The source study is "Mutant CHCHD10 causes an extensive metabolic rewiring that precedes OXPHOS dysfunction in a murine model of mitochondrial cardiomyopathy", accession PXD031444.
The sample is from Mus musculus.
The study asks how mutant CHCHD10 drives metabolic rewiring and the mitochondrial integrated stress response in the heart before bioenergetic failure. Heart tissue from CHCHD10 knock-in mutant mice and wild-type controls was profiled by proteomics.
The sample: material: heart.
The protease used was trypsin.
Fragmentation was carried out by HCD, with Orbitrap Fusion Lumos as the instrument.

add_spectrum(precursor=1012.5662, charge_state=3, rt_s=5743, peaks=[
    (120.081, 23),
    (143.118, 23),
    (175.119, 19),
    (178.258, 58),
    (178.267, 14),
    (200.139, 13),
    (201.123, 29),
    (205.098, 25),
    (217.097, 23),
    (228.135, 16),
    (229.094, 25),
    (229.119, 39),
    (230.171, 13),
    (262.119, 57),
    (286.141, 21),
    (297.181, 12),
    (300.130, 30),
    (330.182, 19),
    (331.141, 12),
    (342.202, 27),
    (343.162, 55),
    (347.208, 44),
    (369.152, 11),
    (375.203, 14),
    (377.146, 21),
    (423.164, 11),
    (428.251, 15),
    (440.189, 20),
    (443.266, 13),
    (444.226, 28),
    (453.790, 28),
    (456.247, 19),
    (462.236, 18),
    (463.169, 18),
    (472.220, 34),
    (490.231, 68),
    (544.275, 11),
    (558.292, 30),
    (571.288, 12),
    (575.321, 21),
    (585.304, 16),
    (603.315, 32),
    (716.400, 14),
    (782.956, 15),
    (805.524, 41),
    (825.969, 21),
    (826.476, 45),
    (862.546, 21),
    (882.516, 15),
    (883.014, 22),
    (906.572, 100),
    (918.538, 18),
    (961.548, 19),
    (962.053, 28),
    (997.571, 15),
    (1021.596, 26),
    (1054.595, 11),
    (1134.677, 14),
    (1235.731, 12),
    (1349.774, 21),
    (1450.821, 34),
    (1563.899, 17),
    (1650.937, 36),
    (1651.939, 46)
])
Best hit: FGGIDILVNNASAISLTNTLDTPTK(tmtpro)R (confidence 99%)
Molecular formula: C127[13C]7H224N34[15N]2O43 | Calculated mass: 3034.6624 Da | Cleavages seen: 18 of 25 | Neutral mass: 3034.677 Da | Order not shown by the fragments: F1-G2, V8-A11, S12-A13, P23-K25
Marked peaks: [(906.572, "y5"), (490.231, "b5"), (262.119, "b3"), (343.162, "GGID internal"), (1651.939, "y12 M+1"), (347.208, "a4"), (805.524, "y4"), (229.119, "ID internal"), (1650.937, "y12"), (472.220, "b5-H2O"), (1450.821, "y10"), (603.315, "b6"), (300.130, "NNA internal"), (201.123, "IS internal"), (962.053, "y15^2 M+1"), (453.790, "y5^2"), (342.202, "IDI internal"), (1021.596, "y6"), (229.094, "NN internal"), (205.098, "b2"), (120.081, "imm(F)"), (883.014, "y13^2 M+1"), (825.969, "y12^2"), (575.321, "a6"), (1349.774, "y9"), (286.141, "GID internal"), (175.119, "y1"), (961.548, "y15^2"), (462.236, "a5"), (1563.899, "y11"), (585.304, "b6-H2O"), (228.135, "GGI internal"), (882.516, "y13^2"), (375.203, "b4"), (1134.677, "y7"), (716.400, "b7"), (1235.731, "y8")]